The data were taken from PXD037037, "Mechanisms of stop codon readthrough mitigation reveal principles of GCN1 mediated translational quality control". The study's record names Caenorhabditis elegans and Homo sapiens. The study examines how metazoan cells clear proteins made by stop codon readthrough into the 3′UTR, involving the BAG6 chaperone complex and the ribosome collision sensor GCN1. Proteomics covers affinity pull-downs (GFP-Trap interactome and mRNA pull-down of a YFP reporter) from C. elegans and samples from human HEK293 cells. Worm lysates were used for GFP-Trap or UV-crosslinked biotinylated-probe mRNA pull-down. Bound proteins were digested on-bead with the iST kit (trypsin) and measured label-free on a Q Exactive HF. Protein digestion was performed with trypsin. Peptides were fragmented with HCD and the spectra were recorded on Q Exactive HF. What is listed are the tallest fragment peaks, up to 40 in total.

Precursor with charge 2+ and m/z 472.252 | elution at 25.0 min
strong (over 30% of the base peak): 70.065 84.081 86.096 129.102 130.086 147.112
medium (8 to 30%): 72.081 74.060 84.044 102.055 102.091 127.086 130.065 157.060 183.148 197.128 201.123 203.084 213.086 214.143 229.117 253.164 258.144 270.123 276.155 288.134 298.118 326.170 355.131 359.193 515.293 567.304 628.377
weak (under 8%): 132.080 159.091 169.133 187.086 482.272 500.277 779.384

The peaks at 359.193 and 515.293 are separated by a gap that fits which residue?
The gap amounts to 156.100; the matching residue is arginine (R) at residue mass 156.101.

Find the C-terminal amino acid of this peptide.
K (lysine).

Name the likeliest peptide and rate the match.
EWIRPDK (0.99)

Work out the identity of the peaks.
mz,ion
70.065,imm. P
84.044,imm. E-H2O
84.081,imm. K-NH3
86.096,imm. L/I
102.055,a1
129.102,y1-H2O
130.086,y1-NH3
147.112,y1
159.091,imm. W
213.086,internal PD
288.134,a2
298.118,b2-H2O
359.193,y3
482.272,internal IRPD
515.293,y4
567.304,b4-H2O
628.377,y5
779.384,b6-H2O